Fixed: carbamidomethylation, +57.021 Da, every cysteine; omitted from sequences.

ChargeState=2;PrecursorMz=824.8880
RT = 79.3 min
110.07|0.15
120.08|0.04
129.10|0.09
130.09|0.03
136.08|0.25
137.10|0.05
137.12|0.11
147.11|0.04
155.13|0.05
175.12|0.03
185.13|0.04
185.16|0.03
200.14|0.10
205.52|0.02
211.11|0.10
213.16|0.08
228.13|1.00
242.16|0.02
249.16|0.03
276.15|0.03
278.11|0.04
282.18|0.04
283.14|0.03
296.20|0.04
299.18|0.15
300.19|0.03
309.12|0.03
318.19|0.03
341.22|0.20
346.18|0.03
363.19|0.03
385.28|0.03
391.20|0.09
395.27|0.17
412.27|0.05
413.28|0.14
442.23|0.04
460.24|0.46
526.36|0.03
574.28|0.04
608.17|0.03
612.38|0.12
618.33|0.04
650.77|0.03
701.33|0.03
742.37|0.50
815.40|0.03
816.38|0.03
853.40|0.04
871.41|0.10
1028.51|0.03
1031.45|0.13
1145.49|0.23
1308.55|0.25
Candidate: INIYNCEPANPSEK
Posterior probability: 0.99
Other contenders: none
Modifications: only the fixed ones | Precursor mass error: +3.1 ppm | Cleavages seen: 10 of 13 | Source protein: B-lymphocyte antigen CD20 (MS4A1, P11836) | Protein positions: 162-175 | Taxon: Homo sapiens | Measured neutral mass: 1647.761 Da | Stretches of unproven order: I1-N2, P8-A9, P11-S12
Fragment annotation: 129.10 (y1-H2O); 130.09 (y1-NH3); 136.08 (immonium Y); 147.11 (y1); 200.14 (a2); 211.11 (b2-NH3); 228.13 (b2); 276.15 (y2); 278.11 (YN internal); 283.14 (PAN internal); 341.22 (b3); 391.20 (NIY internal); 442.23 (y4-H2O); 460.24 (y4); 574.28 (y5); 618.33 (b5); 742.37 (y7); 816.38 (prec-NH3^2); 853.40 (y8-H2O); 871.41 (y8); 1031.45 (y9); 1145.49 (y10); 1308.55 (y11)

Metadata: organism=Homo sapiens. Sample conditions: material: formalin-fixed paraffin-embedded tumor tissue; clinical group: diffuse large B-cell lymphoma; mixed: patient tumor and super-SILAC cell line standard; extract: tryptic peptides, strong anion exchange fractionation. Acquired with HCD fragmentation.